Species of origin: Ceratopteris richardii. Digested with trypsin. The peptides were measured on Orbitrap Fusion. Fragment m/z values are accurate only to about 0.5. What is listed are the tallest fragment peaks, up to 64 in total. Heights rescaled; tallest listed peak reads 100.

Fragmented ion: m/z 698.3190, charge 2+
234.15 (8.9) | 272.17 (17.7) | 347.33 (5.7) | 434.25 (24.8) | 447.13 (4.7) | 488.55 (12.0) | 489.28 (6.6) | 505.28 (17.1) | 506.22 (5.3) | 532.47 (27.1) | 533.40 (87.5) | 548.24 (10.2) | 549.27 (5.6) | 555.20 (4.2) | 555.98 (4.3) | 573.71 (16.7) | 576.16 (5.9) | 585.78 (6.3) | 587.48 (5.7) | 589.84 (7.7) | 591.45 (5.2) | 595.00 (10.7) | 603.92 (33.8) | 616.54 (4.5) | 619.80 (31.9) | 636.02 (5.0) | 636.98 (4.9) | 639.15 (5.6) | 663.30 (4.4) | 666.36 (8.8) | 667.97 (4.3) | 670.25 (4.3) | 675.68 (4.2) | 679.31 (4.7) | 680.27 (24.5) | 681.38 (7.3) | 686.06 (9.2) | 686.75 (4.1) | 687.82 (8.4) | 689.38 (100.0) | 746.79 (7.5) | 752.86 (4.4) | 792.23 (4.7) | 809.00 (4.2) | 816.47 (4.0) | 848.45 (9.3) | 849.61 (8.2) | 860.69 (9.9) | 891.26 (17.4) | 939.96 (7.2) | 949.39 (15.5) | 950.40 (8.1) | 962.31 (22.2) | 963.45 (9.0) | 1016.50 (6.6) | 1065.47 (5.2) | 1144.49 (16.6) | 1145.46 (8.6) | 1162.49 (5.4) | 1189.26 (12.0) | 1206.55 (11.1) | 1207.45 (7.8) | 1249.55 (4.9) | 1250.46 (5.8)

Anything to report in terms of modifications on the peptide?
Modified: yes (acetylation on the N-terminus and oxidation on M1).

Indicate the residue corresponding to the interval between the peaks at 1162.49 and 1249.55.
The difference is 87.06, which corresponds to serine (S), residue mass 87.03.

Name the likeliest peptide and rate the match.
[Acetyl]-M[Oxidation]EQTDEVASLSK (0.99)

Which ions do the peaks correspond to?
234.15,y2
347.33,y3
434.25,y4
505.28,y5
848.45,y8
949.39,y9
1206.55,y11
603.92,y11++
447.13,b3
548.24,b4
663.30,b5
792.23,b6
891.26,b7
962.31,b8
1162.49,b10
1249.55,b11
595.00,y11-H2O++
1144.49,b10-H2O
689.38,precursor-H2O++
506.22,y5 isotope
950.40,y9 isotope
963.45,b8 isotope
1207.45,y11 isotope

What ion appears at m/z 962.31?
For m/z 962.31, the assignment is b8: the first 8 residues (MEQTDEVA), charge 1+.